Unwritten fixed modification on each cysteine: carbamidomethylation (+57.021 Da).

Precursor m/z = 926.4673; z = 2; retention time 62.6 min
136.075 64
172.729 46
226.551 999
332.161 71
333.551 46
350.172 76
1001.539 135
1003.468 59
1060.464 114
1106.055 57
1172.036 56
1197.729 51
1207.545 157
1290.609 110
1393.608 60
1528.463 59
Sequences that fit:
#1 TFTLVECPSGTGQVISR - weak
Measured neutral mass: 1850.920 Da
Ion assignments: 1001.539: y10 | 1290.609: y12 | 350.172: b3 | 332.161: b3-H2O

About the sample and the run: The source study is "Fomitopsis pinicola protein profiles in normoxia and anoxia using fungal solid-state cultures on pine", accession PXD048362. Species: Fomitopsis pinicola. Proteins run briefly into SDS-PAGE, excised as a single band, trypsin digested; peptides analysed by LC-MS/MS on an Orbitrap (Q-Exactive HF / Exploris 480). Peptides were produced with trypsin as the protease. The mass spectrometer was Orbitrap Exploris 480.